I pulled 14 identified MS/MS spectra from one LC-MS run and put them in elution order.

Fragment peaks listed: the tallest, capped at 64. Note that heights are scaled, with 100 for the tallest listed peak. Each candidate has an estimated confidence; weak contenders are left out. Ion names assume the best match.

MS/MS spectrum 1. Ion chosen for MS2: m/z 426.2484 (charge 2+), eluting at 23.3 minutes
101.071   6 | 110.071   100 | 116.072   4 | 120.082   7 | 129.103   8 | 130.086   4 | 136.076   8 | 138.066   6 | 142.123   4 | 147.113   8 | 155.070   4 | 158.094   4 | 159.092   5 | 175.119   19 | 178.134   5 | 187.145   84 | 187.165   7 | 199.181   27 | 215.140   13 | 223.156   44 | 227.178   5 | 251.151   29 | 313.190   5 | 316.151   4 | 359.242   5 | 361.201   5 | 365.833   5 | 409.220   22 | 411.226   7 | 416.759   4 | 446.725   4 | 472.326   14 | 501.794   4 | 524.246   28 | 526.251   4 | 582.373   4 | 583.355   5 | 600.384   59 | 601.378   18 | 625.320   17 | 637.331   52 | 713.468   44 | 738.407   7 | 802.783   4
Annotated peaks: 147.113 -> y1+, 411.226 -> y3+, 526.251 -> y4+, 625.320 -> y5+, 738.407 -> y6+, 227.178 -> b2+, 129.103 -> y1-H2O+, 130.086 -> y1-NH3+, 199.181 -> a2+, 136.076 -> immonium Y
Peptide candidates:
1. LLVDTYK - good
Formula: C40H66N8O12
Precursor neutral mass: 850.482 Da

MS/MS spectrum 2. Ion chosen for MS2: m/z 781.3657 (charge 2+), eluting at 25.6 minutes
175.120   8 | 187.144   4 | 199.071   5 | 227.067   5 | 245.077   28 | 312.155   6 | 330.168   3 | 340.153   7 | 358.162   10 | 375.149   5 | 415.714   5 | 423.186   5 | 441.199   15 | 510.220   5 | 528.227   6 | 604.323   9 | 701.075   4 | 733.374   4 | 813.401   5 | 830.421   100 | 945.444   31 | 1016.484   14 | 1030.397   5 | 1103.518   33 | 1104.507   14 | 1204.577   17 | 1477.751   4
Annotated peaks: 175.120 -> y1+, 604.323 -> y5+, 733.374 -> y6+, 830.421 -> y7+, 415.714 -> y7++, 945.444 -> y8+, 1016.484 -> y9+, 1103.518 -> y10+, 1204.577 -> y11+, 245.077 -> b2+, 358.162 -> b3+, 813.401 -> y7-NH3+, 227.067 -> b2-H2O+, 340.153 -> b3-H2O+, 441.199 -> b4-H2O+, 528.227 -> b5-H2O+, 330.168 -> a3+, 375.149 -> TSAD internal
Peptide candidates:
1. EDLTSADPEGQIMR - firm
Formula: C63H104N18O26S
Precursor neutral mass: 1560.717 Da

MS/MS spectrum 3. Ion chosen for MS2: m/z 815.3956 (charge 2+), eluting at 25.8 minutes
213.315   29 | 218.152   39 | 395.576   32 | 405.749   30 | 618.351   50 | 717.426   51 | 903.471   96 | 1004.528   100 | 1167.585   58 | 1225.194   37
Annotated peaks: 218.152 -> y2+, 618.351 -> y6+, 717.426 -> y7+, 903.471 -> y9+, 1004.528 -> y10+, 1167.585 -> y11+
Peptide candidates:
1. FGNGSYTGEVSAEIAK - good
Formula: C71H108N18O26
Precursor neutral mass: 1628.777 Da

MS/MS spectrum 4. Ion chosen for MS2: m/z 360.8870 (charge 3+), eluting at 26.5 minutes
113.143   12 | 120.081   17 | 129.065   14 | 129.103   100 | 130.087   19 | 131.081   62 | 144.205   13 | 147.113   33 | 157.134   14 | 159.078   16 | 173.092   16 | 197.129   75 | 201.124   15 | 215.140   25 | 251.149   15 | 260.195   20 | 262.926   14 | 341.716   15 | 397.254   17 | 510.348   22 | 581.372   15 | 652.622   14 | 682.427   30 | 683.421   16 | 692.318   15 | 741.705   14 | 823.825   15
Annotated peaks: 147.113 -> y1+, 260.195 -> y2+, 397.254 -> y3+, 510.348 -> y4+, 581.372 -> y5+, 682.427 -> y6+, 341.716 -> y6++, 129.103 -> y1-H2O+, 130.087 -> y1-NH3+, 215.140 -> a2+
Peptide candidates:
1. ELGVTAIHIK - firm
Formula: C49H85N13O14
Precursor neutral mass: 1079.639 Da

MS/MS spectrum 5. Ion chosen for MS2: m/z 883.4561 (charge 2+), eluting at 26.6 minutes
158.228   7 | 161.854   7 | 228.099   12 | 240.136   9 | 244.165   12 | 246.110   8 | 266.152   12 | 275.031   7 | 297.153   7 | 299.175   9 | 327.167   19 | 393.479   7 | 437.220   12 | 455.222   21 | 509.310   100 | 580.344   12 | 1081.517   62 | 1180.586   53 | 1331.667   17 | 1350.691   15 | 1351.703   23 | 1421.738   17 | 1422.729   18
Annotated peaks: 244.165 -> y2+, 509.310 -> y5+, 580.344 -> y6+, 1081.517 -> y11+, 1180.586 -> y12+, 1350.691 -> y14+, 1421.738 -> y15+, 246.110 -> b3+, 228.099 -> b3-H2O+, 327.167 -> b4-H2O+, 455.222 -> b6-H2O+, 266.152 -> APP internal, 1351.703 -> y14+ M+1
Peptide candidates:
1. SASVAGIVGADEEAPPAPK - good
Formula: C76H124N20O28
Precursor neutral mass: 1764.898 Da

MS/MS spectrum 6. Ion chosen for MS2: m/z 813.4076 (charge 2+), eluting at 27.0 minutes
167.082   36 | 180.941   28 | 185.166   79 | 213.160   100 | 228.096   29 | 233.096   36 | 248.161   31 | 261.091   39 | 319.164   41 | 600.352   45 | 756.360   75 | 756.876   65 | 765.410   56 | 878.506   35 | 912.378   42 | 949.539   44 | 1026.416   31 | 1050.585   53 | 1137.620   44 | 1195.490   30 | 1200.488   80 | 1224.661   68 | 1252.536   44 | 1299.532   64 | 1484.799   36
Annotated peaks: 248.161 -> y2+, 765.410 -> y7+, 878.506 -> y8+, 949.539 -> y9+, 1050.585 -> y10+, 1137.620 -> y11+, 1224.661 -> y12+
Peptide candidates:
1. AGDGTSSTALMTATITK - good
Formula: C66H116N18O27S
Precursor neutral mass: 1624.801 Da

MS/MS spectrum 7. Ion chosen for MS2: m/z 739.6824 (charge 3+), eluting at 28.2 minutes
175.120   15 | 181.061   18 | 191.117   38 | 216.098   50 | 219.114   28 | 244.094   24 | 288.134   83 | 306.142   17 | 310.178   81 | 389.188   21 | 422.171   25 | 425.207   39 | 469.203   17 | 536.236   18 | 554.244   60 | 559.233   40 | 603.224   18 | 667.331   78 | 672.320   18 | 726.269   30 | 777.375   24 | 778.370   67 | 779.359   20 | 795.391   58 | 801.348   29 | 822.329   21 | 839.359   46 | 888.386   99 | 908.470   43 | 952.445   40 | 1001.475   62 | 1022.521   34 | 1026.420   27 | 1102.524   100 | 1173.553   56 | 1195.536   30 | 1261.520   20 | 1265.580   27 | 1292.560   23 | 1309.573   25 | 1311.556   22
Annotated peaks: 310.178 -> y2+, 425.207 -> y3+, 554.244 -> y4+, 667.331 -> y5+, 795.391 -> y6+, 908.470 -> y7+, 1022.521 -> y8+, 1001.475 -> y16++, 216.098 -> b2+, 726.269 -> b6+, 839.359 -> b7+, 952.445 -> b8+, 1195.536 -> b10+, 1309.573 -> b11+, 536.236 -> y4-H2O+, 777.375 -> y6-H2O+, 778.370 -> y6-NH3+, 389.188 -> y6-H2O++, 822.329 -> b7-NH3+, 1292.560 -> b11-NH3+, 244.094 -> NE internal
Peptide candidates:
1. TNEDEHLLNENIQIEDYK - firm
Formula: C94H145N25O37
Precursor neutral mass: 2216.025 Da
Another precursor seems to contribute: GTFATLSELHC(+57.02)DK (2+, m/z 739.85): 422.171 -> y3+, 559.233 -> y4+, 672.320 -> y5+, 888.386 -> y7+, 1102.524 -> y9+

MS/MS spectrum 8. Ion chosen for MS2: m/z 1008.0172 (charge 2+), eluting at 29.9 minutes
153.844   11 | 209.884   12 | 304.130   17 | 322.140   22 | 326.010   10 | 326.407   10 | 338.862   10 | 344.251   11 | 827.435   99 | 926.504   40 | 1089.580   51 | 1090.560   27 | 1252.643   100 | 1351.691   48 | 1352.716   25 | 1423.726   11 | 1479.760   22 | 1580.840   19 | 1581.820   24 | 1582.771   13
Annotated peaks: 827.435 -> y8+, 926.504 -> y9+, 1089.580 -> y10+, 1252.643 -> y11+, 1351.691 -> y12+, 1479.760 -> y13+, 322.140 -> b3+, 304.130 -> b3-H2O+
Peptide candidates:
1. YGTITQVYYVPATAQSPR - good
Formula: C92H139N23O28
Precursor neutral mass: 2014.020 Da

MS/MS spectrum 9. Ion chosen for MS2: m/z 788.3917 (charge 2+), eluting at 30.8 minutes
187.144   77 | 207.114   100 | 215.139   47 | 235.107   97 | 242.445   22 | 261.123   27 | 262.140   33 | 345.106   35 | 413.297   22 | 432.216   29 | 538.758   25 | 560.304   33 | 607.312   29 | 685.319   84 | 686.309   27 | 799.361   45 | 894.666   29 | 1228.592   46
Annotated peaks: 262.140 -> y2+, 685.319 -> y5+, 799.361 -> y6+, 1228.592 -> y10+, 235.107 -> b2+, 207.114 -> a2+, 187.144 -> IT-CO internal, 215.139 -> IT internal, 261.123 -> PY internal
Peptide candidates:
1. SFITTNINPYYDK - good
Formula: C73H106N16O23
Precursor neutral mass: 1574.769 Da

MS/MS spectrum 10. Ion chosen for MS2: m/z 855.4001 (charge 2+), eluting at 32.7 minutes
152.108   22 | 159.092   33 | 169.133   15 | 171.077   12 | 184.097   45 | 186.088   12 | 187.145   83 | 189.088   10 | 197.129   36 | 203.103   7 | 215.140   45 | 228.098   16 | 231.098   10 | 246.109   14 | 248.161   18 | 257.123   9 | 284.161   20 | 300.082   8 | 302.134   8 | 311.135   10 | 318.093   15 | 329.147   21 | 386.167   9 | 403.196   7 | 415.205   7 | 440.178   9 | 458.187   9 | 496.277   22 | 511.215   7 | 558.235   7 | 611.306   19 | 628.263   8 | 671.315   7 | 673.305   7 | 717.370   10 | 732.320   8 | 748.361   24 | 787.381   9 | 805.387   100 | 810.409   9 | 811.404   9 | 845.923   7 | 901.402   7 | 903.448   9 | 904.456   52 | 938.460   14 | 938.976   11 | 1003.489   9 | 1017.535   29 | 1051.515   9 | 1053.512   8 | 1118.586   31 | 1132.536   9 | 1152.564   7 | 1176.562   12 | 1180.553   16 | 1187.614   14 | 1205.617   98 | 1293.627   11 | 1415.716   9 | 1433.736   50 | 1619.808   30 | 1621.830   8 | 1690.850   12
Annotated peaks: 1051.515 -> y9+, 1180.553 -> y10+, 1293.627 -> y11+, 318.093 -> b3+, 300.082 -> b3-H2O+
Peptide candidates:
1. DSDVIETADFEEAIR - good
Formula: C72H112N18O30
Precursor neutral mass: 1708.786 Da

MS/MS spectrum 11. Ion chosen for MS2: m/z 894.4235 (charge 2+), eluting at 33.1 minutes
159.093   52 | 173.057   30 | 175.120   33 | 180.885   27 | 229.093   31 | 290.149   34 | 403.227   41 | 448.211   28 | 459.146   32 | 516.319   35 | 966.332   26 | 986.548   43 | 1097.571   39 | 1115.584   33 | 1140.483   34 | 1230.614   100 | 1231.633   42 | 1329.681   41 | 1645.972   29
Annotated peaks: 175.120 -> y1+, 290.149 -> y2+, 403.227 -> y3+, 516.319 -> y4+, 986.548 -> y8+, 1115.584 -> y9+, 1230.614 -> y10+, 1329.681 -> y11+, 229.093 -> b2+, 459.146 -> b4+, 1097.571 -> y9-H2O+
Peptide candidates:
1. NNDDVDEDELLIIDR - firm
Formula: C73H118N20O32
Precursor neutral mass: 1786.832 Da

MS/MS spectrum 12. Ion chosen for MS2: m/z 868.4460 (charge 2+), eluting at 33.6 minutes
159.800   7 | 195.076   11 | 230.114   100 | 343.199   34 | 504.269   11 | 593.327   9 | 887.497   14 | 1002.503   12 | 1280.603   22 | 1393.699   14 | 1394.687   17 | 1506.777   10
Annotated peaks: 504.269 -> y4+, 887.497 -> y8+, 1002.503 -> y9+, 1280.603 -> y11+, 1393.699 -> y12+, 1506.777 -> y13+, 230.114 -> b2+, 343.199 -> b3+
Peptide candidates:
1. TQIIDYDGNVIEDLK - good
Formula: C76H122N18O28
Precursor neutral mass: 1734.877 Da

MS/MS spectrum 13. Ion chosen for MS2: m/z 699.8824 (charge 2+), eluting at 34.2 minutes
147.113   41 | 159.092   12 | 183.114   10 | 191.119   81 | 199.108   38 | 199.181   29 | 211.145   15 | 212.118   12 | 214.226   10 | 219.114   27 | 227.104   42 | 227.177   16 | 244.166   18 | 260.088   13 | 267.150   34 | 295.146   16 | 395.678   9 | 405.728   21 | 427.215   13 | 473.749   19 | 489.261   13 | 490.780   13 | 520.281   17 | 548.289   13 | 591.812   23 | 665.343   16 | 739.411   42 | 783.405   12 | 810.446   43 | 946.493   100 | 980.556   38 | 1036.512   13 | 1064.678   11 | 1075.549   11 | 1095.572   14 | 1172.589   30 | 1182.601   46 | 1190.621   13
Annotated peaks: 147.113 -> y1+, 520.281 -> y4+, 946.493 -> y8+, 473.749 -> y8++, 1172.589 -> y10+, 227.177 -> b2+, 199.181 -> a2+
Peptide candidates:
1. LLPEPSIEIMEK - good
Formula: C63H107N13O20S
Precursor neutral mass: 1397.750 Da

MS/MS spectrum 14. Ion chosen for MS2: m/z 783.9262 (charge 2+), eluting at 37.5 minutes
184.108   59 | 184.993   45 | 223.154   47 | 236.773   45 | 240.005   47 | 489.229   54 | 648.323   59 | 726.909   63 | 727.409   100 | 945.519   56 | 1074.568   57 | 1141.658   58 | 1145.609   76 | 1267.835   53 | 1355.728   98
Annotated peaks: 648.323 -> y6+, 945.519 -> y9+, 1074.568 -> y10+, 1145.609 -> y11+, 1355.728 -> y13+, 726.909 -> y14++, 184.108 -> a2+, 727.409 -> y14++ M+1
Peptide candidates:
1. NPPLAEALLSGDLEK - good
Formula: C69H115N17O24
Precursor neutral mass: 1565.838 Da

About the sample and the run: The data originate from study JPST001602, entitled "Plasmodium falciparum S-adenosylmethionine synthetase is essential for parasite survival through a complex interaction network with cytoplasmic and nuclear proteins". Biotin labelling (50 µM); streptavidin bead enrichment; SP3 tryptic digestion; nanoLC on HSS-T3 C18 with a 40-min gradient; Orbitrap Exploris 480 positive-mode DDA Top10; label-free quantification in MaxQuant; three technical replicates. Experimental condition: organism: Plasmodium falciparum; strain: NF54; extract: streptavidin pull-down of biotinylated proteins; method: nanoLC-MS/MS Orbitrap Exploris 480 DDA positive mode. Digestion enzyme: trypsin. Which fragmentation method? HCD.